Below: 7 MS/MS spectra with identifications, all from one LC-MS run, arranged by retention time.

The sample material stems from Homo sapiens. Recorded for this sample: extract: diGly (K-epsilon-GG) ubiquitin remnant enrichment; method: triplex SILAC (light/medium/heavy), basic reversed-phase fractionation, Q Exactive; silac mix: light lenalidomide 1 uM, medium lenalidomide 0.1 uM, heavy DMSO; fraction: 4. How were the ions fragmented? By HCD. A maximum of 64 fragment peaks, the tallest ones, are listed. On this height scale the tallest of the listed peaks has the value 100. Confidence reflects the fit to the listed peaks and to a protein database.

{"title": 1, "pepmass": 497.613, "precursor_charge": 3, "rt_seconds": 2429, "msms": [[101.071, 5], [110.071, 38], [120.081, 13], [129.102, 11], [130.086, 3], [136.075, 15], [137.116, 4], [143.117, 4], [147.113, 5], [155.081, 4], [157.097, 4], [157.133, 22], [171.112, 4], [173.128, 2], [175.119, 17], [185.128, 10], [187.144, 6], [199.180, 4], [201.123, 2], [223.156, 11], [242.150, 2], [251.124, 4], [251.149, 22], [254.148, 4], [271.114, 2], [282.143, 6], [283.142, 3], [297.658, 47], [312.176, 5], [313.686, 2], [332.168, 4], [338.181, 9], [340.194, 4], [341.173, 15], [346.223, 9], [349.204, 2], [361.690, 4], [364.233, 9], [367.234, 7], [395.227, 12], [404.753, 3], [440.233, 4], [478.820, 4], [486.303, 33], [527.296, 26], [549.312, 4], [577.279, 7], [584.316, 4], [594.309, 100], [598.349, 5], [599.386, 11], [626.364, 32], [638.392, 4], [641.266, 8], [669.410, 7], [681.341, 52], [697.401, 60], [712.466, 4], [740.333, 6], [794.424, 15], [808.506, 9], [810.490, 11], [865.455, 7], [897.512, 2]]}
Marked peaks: 594.309 -> y5+, 697.401 -> b6+, 681.341 -> y6+, 297.658 -> y5++, 110.071 -> imm(H), 626.364 -> b5+, 527.296 -> b4+, 157.133 -> AL-CO internal, 251.149 -> b2+, 175.119 -> y1+, 794.424 -> y7+, 341.173 -> y6++, 136.075 -> imm(Y), 810.490 -> b7+, 223.156 -> a2+, 185.128 -> AL internal, 364.233 -> b3+, 346.223 -> b3-H2O+, 865.455 -> y8+, 577.279 -> y5-NH3+, 669.410 -> a6+, 312.176 -> y2+, 101.071 -> imm(Q), 155.081 -> PG internal, 332.168 -> y6-H2O++, 171.112 -> VA internal, 143.117 -> VA-CO internal, 440.233 -> y3+, 349.204 -> b6++, 173.128 -> LS-CO internal, 313.686 -> b5++, 897.512 -> b8+, 201.123 -> LS internal
First choice: HLLYVALSPGQHR - firm
Modified residues: none; From protein: Phosphoribosylformylglycinamidine synthase (PFAS, O15067)

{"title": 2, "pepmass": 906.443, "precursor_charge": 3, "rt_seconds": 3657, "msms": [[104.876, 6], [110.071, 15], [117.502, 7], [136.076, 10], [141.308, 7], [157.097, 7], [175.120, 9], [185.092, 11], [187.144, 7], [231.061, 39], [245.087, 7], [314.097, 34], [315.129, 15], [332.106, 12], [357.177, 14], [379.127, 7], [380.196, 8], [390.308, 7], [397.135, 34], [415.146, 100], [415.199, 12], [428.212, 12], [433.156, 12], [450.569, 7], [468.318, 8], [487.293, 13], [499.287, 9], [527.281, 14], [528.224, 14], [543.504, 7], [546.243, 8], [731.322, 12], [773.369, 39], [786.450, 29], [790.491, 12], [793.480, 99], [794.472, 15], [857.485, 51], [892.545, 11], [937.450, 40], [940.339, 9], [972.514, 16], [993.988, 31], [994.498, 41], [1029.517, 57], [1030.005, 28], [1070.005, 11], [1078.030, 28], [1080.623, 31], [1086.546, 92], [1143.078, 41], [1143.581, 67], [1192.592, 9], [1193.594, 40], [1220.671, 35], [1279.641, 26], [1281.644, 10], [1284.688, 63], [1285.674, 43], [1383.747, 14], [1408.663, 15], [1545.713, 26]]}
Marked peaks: 415.146 -> b4-H2O+, 1086.546 -> y20++, 1143.581 -> y21++ 13C, 1029.517 -> y19++, 994.498 -> y18++ 13C, 1143.078 -> y21++, 937.450 -> y17++, 1193.594 -> y22++, 231.061 -> b2+, 773.369 -> y14++, 314.097 -> b3-H2O+, 993.988 -> y18++, 1078.030 -> y20-NH3++, 1279.641 -> y12+, 110.071 -> imm(H), 528.224 -> b5-H2O+, 332.106 -> b3+, 731.322 -> b7+, 433.156 -> b4+, 136.076 -> imm(Y), 546.243 -> b5+
First choice: DDTTLNALNTLHESGYDAGKALQ(+0.98)RL - good
Modified residues: deamidation on Q23; From protein: Arginine-glutamic acid dipeptide repeats protein (RERE, Q9P2R6)

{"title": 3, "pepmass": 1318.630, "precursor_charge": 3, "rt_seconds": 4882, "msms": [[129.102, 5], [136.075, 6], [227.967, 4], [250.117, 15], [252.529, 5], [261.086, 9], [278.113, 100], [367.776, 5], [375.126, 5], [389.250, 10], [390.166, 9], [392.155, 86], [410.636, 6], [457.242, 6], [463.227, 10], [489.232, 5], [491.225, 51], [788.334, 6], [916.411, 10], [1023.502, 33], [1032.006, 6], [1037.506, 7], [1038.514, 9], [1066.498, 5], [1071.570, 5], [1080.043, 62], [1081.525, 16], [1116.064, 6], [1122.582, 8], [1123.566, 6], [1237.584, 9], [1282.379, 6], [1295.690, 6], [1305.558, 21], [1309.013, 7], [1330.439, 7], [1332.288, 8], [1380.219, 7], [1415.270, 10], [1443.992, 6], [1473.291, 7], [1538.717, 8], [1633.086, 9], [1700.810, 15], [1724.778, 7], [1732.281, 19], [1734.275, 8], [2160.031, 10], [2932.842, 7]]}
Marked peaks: 278.113 -> b2+, 392.155 -> b3+, 1080.043 -> y21++, 491.225 -> b4+, 1023.502 -> y10+, 250.117 -> a2+, 389.250 -> y4+, 463.227 -> a4+, 1237.584 -> y12+, 390.166 -> PYE internal, 261.086 -> b2-NH3+, 1122.582 -> y11+, 1724.778 -> b15+, 136.075 -> imm(Y), 375.126 -> b3-NH3+, 489.232 -> VPYE internal
First choice: NYNVPYEPDSVVM(+15.99)AEAPPGVETDLIDVGFTDDVKKGG - good
Modified residues: oxidation on M13; From protein: IST1 homolog (IST1, P53990)

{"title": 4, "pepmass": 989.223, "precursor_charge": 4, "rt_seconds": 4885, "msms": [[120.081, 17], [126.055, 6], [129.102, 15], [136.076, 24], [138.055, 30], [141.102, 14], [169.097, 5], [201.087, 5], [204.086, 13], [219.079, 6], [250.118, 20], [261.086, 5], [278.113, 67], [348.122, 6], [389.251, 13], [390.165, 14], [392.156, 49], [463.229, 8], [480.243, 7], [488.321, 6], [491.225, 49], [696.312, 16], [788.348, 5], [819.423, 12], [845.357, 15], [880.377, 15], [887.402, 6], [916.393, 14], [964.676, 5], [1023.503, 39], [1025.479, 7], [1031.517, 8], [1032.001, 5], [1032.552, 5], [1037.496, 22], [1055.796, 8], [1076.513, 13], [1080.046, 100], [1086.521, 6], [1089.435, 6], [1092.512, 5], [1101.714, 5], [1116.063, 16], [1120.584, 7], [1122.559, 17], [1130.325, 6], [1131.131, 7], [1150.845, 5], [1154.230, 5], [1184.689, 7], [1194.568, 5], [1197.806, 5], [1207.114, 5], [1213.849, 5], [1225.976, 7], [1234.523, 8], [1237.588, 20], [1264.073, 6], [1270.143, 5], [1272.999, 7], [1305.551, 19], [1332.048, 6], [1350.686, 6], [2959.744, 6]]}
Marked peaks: 1080.046 -> y21++, 278.113 -> b2+, 392.156 -> b3+, 491.225 -> b4+, 1023.503 -> y10+, 136.076 -> imm(Y), 1237.588 -> y12+, 250.118 -> a2+, 1122.559 -> y11+, 120.081 -> imm(F), 880.377 -> b7+, 390.165 -> PYE internal, 141.102 -> AP-CO internal, 389.251 -> y4+, 819.423 -> y8+, 463.229 -> a4+, 1031.517 -> y20++, 480.243 -> PPGVE internal, 219.079 -> M(+15.99)A internal, 488.321 -> y5+, 1350.686 -> y13+, 348.122 -> M(+15.99)AE internal, 169.097 -> AP internal, 1207.114 -> y24-NH3++, 261.086 -> b2-NH3+, 201.087 -> AE internal
First choice: NYNVPYEPDSVVM(+15.99)AEAPPGVETDLIDVGFTDDVKKGG - good
Modified residues: oxidation on M13; From protein: IST1 homolog (IST1, P53990)

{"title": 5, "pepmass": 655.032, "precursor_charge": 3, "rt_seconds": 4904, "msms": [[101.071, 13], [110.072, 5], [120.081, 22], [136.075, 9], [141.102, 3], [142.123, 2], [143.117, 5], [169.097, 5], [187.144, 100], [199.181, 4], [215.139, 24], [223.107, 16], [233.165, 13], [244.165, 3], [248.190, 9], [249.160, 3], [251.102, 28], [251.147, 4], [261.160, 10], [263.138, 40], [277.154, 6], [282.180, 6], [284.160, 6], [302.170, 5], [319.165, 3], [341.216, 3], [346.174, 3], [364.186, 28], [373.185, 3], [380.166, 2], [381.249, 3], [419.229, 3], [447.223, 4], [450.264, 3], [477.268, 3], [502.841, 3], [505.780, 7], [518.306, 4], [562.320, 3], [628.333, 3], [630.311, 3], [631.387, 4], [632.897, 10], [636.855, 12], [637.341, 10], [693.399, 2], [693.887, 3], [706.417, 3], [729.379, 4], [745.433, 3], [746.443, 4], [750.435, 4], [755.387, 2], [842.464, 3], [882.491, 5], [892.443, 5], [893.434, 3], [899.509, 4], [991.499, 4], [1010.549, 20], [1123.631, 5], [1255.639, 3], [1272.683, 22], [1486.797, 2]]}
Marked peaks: 187.144 -> a2+, 263.138 -> y2+, 251.102 -> SY internal, 364.186 -> LSY internal, 215.139 -> b2+, 1272.683 -> y11+, 120.081 -> imm(F), 223.107 -> SY-CO internal, 101.071 -> imm(Q), 636.855 -> y11++, 136.075 -> imm(Y), 284.160 -> b3-H2O+, 277.154 -> YL internal, 282.180 -> LPA internal, 169.097 -> PA internal, 302.170 -> b3+, 892.443 -> y7+, 110.072 -> imm(H), 447.223 -> b4-H2O+, 899.509 -> b16++, 518.306 -> PAIVH internal, 991.499 -> y8+, 373.185 -> y3-H2O+, 628.333 -> y11-NH3++, 381.249 -> PAIV internal, 346.174 -> LSY-H2O internal, 477.268 -> LSYL internal, 1255.639 -> y11-NH3+, 249.160 -> YL-CO internal, 141.102 -> PA-CO internal, 842.464 -> b15-NH3++, 693.399 -> y12++, 755.387 -> y6+, 380.166 -> NHQ internal
First choice: TLSYLLPAIVHINHQPF - firm
Modified residues: none; From protein: Probable ATP-dependent RNA helicase DDX5 (DDX5, P17844)

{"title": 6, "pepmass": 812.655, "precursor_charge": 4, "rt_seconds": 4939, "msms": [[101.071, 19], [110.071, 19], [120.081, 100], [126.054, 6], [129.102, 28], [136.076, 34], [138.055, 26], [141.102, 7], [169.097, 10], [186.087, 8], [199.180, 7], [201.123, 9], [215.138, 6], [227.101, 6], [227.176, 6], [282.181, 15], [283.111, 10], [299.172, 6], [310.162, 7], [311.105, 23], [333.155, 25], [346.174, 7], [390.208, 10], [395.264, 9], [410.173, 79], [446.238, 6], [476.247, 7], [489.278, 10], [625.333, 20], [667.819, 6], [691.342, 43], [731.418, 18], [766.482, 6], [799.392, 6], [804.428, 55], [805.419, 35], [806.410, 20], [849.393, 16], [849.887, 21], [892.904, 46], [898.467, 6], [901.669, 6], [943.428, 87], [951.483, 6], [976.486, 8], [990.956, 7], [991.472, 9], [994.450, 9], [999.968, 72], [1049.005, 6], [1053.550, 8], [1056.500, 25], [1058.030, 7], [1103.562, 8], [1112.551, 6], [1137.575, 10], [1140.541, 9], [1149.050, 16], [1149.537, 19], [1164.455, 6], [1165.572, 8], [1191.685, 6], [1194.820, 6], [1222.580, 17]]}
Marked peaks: 120.081 -> imm(F), 943.428 -> y17++, 410.173 -> b3+, 999.968 -> y18++, 804.428 -> b7+, 892.904 -> y16++, 691.342 -> b6+, 136.076 -> imm(Y), 1056.500 -> y19++, 333.155 -> FGQ internal, 311.105 -> b2+, 849.887 -> y15++ 13C, 101.071 -> imm(Q), 731.418 -> y7+, 1222.580 -> y22++, 1149.050 -> y21++, 849.393 -> y15++, 282.181 -> PAL internal, 283.111 -> a2+, 169.097 -> PA internal, 395.264 -> PALI internal, 201.123 -> VT internal, 1140.541 -> y21-NH3++, 1103.562 -> y10+, 186.087 -> GQ internal, 346.174 -> b3-CH4SO+, 199.180 -> LI-CO internal, 990.956 -> y18-H2O++, 141.102 -> PA-CO internal, 951.483 -> b8+, 215.138 -> LT internal, 446.238 -> IFGQ internal, 227.176 -> LI internal, 299.172 -> GQL internal
First choice: M(+15.99)YVPALIFGQLLTSSNYDDDEKKVTGGRN - good
Modified residues: oxidation on M1; From protein: DNA topoisomerase 2-alpha (TOP2A, P11388)

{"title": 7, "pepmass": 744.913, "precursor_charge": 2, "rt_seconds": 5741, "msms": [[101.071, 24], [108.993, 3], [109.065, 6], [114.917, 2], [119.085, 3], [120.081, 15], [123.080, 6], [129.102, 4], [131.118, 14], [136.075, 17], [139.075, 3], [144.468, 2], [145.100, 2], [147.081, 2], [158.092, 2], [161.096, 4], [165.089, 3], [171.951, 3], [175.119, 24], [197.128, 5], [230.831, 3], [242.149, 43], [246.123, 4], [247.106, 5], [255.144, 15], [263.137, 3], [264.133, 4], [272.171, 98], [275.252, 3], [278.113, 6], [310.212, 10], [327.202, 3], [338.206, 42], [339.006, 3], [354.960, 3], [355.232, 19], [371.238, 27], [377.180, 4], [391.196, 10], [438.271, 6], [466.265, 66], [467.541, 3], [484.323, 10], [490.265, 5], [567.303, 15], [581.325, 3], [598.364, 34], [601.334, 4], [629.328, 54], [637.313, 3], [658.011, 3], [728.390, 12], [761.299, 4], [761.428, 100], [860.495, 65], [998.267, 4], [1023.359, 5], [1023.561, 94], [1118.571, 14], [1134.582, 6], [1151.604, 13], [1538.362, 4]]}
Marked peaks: 761.428 -> y6+, 272.171 -> y2+, 1023.561 -> y8+, 466.265 -> b4+, 860.495 -> y7+, 629.328 -> b5+, 242.149 -> LQ internal, 338.206 -> b3+, 598.364 -> y5+, 371.238 -> y3+, 175.119 -> y1+, 101.071 -> imm(Q), 355.232 -> LLQ internal, 136.075 -> imm(Y), 255.144 -> y2-NH3+, 728.390 -> b6+, 484.323 -> y4+, 391.196 -> QYV internal, 310.212 -> a3+, 278.113 -> YN internal, 438.271 -> a4+, 1134.582 -> y9-NH3+, 490.265 -> VYNL internal, 197.128 -> a2+, 601.334 -> a5+, 377.180 -> VYN internal, 263.137 -> YV internal, 327.202 -> NLV internal, 158.092 -> y1-NH3+
First choice: (-17.03)-QLLQYVYNLVPR - firm
Modified residues: cyclisation to pyroglutamate on the N-terminus; From protein: DNA replication licensing factor MCM4 (MCM4, P33991)